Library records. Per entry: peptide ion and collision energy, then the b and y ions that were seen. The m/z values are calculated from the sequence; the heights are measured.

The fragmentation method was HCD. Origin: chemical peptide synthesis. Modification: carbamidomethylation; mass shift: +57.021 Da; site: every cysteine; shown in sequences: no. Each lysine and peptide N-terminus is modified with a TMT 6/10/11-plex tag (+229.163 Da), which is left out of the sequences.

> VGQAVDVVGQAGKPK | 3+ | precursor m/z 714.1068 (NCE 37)
329.239 29 b1
376.276 9 y1
386.260 11 b2
415.797 5 y3(2+)
444.308 17 y4(2+)
473.328 100 y2
479.826 18 y5(2+)
514.319 25 b3
543.855 9 y6(2+)
572.366 29 y7(2+)
585.356 30 b4
621.900 14 y8(2+)
671.435 27 y9(2+)
684.424 14 b5
728.948 8 y10(2+)
778.482 5 y11(2+)
799.451 61 b6
814.001 5 y12(2+)
830.586 3 y3
834.496 25 b13(2+)
878.030 2 y13(2+)
887.608 15 y4
898.520 23 b7
906.541 10 y14(2+)
958.645 12 y5
997.588 11 b8
1054.609 5 b9
1086.703 4 y6
1143.725 17 y7
1182.668 4 b10
1242.793 7 y8
1253.705 3 b11
1310.727 2 b12
1341.862 2 y9
1456.889 3 y10

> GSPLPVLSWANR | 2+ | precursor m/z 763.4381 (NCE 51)
175.119 43 y1
287.192 48 b1
289.162 7 y2
360.199 9 y3
374.224 76 b2
471.276 9 b3
546.278 6 y4
584.361 100 b4
633.310 6 y5
681.413 5 b5
746.394 4 y6
780.482 15 b6
845.463 2 y7
893.566 2 b7
942.516 5 y8
1152.652 2 y10

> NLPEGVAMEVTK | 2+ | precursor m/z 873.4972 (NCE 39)
344.213 100 b1
376.276 22 y1
457.297 56 b2
477.323 24 y2
554.350 2 b3
576.392 17 y3
645.352 1 y10(2+)
683.393 11 b4
705.434 11 y4
740.414 12 b5
836.475 12 y5
839.482 9 b6
907.512 17 y6
910.520 9 b7
1006.580 2 y7
1041.560 4 b8
1063.602 9 y8
1170.603 7 b9
1192.645 3 y9
1269.671 3 b10
1289.697 24 y10
1402.781 2 y11

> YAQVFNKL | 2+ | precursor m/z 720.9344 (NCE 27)
393.234 68 b1
464.271 44 b2
489.360 16 y2
592.329 39 b3
603.403 27 y3
655.387 100 b7(2+)
691.398 51 b4
750.471 59 y4
838.466 15 b5
849.540 26 y5
952.509 9 b6
977.598 26 y6
1048.635 41 y7

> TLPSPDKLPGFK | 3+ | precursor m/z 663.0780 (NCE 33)
331.218 28 b1
339.213 3 y4(2+)
376.276 27 y1
444.302 53 b2
523.344 3 y2
574.384 100 y6(2+)
580.366 6 y3
599.366 32 b7(2+)
628.387 7 b4
655.908 95 b8(2+)
677.418 84 y4
680.424 21 y8(2+)
723.940 4 y9(2+)
732.945 2 b10(2+)
772.466 66 y10(2+)
790.502 8 y5
806.479 4 b11(2+)
829.008 16 y11(2+)
840.466 30 b6
1310.808 2 b8

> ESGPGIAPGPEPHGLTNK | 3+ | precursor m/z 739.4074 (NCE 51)
359.213 40 b1
376.276 17 y1
446.245 29 b2
449.769 2 y6(2+)
490.319 13 y2
503.266 58 b3
591.366 16 y3
600.319 15 b4
657.341 100 b5
704.450 6 y4
761.472 15 y5
770.425 27 b6
841.462 12 b7
898.531 2 y6
995.536 3 b9

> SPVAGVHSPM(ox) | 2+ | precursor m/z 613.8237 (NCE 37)
166.053 16 y1
263.106 66 y2
317.202 15 b1
350.138 12 y3
439.258 18 b7(2+)
482.774 15 b8(2+)
487.197 2 y4
513.323 10 b3
531.301 4 b9(2+)
584.361 16 b4
641.382 73 b5
740.450 100 b6
877.509 25 b7
910.445 1 y9
964.541 11 b8

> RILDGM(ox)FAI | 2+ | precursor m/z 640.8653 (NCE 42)
132.102 24 y1
203.139 23 y2
364.237 100 b4(2+)
386.271 13 b1
392.748 49 b5(2+)
466.265 45 b6(2+)
499.355 3 b2
539.799 4 b7(2+)
575.318 3 b8(2+)
612.439 4 b3
727.466 34 b4
784.488 21 b5
931.523 9 b6

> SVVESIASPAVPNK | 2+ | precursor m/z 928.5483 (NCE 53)
317.202 100 b1
376.276 19 y1
416.271 67 b2
490.319 11 y2
515.339 39 b3
587.371 23 y3
644.382 48 b4
686.440 2 y4
731.414 34 b5
844.498 5 b6
915.535 4 b7

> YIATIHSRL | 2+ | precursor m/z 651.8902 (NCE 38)
132.102 20 y1
375.235 20 y3
393.234 80 b1
464.776 30 b6(2+)
506.318 30 b2
508.292 20 b7(2+)
512.294 40 y4
577.355 40 b3
586.343 100 b8(2+)
678.402 60 b4
791.486 80 b5
797.463 70 y7
910.547 70 y8

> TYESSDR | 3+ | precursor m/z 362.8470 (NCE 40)
175.119 100 y1
290.146 13 y2
377.178 25 y3
464.210 36 y4
494.281 39 b2
593.253 18 y5
756.316 1 y6